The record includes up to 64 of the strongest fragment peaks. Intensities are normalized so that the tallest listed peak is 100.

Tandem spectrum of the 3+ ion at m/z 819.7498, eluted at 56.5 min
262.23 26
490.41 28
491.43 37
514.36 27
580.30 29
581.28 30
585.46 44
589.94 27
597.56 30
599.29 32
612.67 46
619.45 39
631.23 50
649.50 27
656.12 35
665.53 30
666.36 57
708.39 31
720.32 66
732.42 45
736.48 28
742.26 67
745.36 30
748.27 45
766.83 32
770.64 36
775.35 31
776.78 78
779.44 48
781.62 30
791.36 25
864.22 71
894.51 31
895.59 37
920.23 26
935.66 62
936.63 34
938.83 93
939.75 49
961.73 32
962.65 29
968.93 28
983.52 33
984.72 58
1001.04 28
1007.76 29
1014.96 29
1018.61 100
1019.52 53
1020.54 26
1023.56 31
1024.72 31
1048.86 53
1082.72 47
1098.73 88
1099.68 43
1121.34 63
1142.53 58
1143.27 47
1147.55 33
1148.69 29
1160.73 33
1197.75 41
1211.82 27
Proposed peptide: TDPTVVKDELVLEGNDLEEVSR, probability 99%
Formula: C104H173N27O41 | Intensity explained: 32% | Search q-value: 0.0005 | Observed mass: 2456.228 Da
Peak annotations:
262.23 26 y(2)
490.41 28 y(4)
491.43 37 n/a
514.36 27 b(5)
580.30 29 n/a
581.28 30 n/a
585.46 44 n/a
589.94 27 n/a
597.56 30 n/a
599.29 32 b(11) 2+
612.67 46 n/a
619.45 39 y(5)
631.23 50 y(11) 2+
649.50 27 n/a
656.12 35 b(12) 2+
665.53 30 n/a
666.36 57 n/a
708.39 31 n/a
720.32 66 n/a
732.42 45 y(6)
736.48 28 n/a
742.26 67 n/a
745.36 30 n/a
748.27 45 n/a
766.83 32 n/a
770.64 36 n/a
775.35 31 n/a
776.78 78 n/a
779.44 48 n/a
781.62 30 n/a
791.36 25 n/a
864.22 71 n/a
894.51 31 n/a
895.59 37 n/a
920.23 26 b(17) 2+
935.66 62 n/a
936.63 34 n/a
938.83 93 n/a
939.75 49 n/a
961.73 32 y(8)
962.65 29 n/a
968.93 28 n/a
983.52 33 n/a
984.72 58 b(18) 2+
1001.04 28 n/a
1007.76 29 n/a
1014.96 29 n/a
1018.61 100 y(9)
1019.52 53 y(9) isotope
1020.54 26 n/a
1023.56 31 n/a
1024.72 31 n/a
1048.86 53 n/a
1082.72 47 n/a
1098.73 88 b(10) or b(20) 2+
1099.68 43 n/a
1121.34 63 y(20) 2+
1142.53 58 b(21) 2+
1143.27 47 n/a
1147.55 33 y(10)
1148.69 29 y(10) isotope
1160.73 33 n/a
1197.75 41 b(11)
1211.82 27 n/a

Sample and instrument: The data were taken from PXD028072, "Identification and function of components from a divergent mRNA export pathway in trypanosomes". In terms of species, the sample is from Trypanosoma cruzi Dm28c. The sample: strain: Dm28c; genotype: wild type. Digested with trypsin. Instrument | LTQ Orbitrap XL ETD. Fragment tolerance: 0.5 m/z.